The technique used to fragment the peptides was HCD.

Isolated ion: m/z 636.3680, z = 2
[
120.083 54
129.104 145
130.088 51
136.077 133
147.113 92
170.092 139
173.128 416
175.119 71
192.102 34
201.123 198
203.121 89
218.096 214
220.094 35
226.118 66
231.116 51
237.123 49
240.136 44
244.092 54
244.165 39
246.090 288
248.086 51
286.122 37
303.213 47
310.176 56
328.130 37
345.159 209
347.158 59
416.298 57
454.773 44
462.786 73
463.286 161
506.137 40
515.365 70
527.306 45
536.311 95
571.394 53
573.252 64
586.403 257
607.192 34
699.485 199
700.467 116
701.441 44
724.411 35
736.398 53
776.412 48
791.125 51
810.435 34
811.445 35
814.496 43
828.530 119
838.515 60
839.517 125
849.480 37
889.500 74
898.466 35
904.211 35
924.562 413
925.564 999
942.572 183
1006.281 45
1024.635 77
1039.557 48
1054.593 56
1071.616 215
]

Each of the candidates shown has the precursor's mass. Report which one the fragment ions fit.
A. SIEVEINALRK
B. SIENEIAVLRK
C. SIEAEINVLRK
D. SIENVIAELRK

Choice B (SIENEIAVLRK). Matched b and y ions per candidate: 7 for A, 12 for B, 8 for C and 8 for D.

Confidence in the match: near certain, 99%
Fragment matches: 173.128 = a2, 924.562 = y8-H2O, 586.403 = y5, 1071.616 = y9, 699.485 = y6, 201.123 = b2, 942.572 = y8, 828.530 = y7, 536.311 = y9^2, 147.113 = y1, 462.786 = y8-H2O^2, 515.365 = y4, 573.252 = b5, 416.298 = y3, 1054.593 = y9-NH3, 244.092 = EN internal, 130.088 = y1-NH3, 303.213 = y2, 527.306 = y9-H2O^2